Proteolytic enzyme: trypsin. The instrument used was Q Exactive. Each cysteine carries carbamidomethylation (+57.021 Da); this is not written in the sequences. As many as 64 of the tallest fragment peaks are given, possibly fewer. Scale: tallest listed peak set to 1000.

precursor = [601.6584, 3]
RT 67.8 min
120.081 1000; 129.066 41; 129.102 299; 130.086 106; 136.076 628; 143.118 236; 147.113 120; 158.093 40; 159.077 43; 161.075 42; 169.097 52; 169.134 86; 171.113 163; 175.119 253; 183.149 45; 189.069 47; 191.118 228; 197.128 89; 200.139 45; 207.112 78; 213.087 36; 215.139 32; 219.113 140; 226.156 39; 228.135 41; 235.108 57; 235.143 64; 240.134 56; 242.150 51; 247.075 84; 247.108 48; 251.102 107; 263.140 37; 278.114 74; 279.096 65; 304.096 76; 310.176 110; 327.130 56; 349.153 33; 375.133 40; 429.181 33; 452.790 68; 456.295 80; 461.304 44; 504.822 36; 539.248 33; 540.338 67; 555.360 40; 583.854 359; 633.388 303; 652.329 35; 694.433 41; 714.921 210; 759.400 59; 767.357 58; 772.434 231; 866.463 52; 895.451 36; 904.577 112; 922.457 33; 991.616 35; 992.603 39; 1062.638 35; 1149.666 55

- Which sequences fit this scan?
  AGMDYVSASPLRVPIAR
Confidence: very high, 99%
Competing matches: none

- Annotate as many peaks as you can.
  imm Y = 136.076; y11++ = 583.854; y12++ = 633.388; y1 = 175.119; y14++ = 772.434; y13++ = 714.921; y8-NH3 = 904.577; y4 = 456.295; int. GMD = 304.096; y8-NH3++ = 452.790; y10++ = 540.338; y11-NH3 = 1149.666; y16++ = 866.463; y8++ = 461.304; b2 = 129.066; y6-NH3 = 694.433; b4 = 375.133; y1-NH3 = 158.093; y5 = 555.360; y9++ = 504.822; y10-NH3 = 1062.638
Likely co-fragmented peptide: FAVAYNLEKDINDYK, 3+, precursor 601.64. Ions: y1 = 147.113; b2 = 219.113; y2 = 310.176; y4 = 539.248; y5 = 652.329; y6 = 767.357; y7 = 895.451